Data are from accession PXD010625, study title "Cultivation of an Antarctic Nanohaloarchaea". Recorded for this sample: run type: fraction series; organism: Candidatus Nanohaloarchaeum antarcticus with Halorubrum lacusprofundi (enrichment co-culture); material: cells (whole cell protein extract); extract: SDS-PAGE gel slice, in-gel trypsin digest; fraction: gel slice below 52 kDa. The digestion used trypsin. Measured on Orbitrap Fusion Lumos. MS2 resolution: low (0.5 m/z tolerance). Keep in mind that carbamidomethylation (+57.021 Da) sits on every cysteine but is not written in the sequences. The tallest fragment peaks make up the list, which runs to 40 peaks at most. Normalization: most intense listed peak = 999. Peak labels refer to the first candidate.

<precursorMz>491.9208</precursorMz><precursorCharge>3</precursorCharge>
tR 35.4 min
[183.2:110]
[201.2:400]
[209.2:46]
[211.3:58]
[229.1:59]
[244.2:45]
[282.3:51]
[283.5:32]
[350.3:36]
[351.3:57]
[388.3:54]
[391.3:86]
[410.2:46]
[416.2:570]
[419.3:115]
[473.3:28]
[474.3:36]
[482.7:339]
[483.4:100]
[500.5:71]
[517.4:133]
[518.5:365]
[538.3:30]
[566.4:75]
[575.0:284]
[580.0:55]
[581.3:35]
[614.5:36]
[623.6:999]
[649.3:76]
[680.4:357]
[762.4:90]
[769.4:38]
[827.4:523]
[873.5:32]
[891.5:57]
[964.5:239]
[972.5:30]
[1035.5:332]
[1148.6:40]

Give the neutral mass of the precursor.
A neutral mass of 1472.741 Da follows from (m/z − 1.00728) × 3.

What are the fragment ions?
y3 (388.3), y4 (517.4), y5 (680.4), y6 (827.4), y7 (964.5), y7++ (482.7), y8 (1035.5), y8++ (518.5), y9 (1148.6), y9++ (575.0), y10++ (623.6), y10+++ (416.2), b2 (229.1), y10-H2O++ (614.5), a2 (201.2)

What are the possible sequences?
DIPIAHFYENVR
Confidence in the match: 99%

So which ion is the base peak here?
It is y10++ at m/z 623.6: the last 10 residues (PIAHFYENVR), charge 2+.

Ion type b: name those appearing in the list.
b2.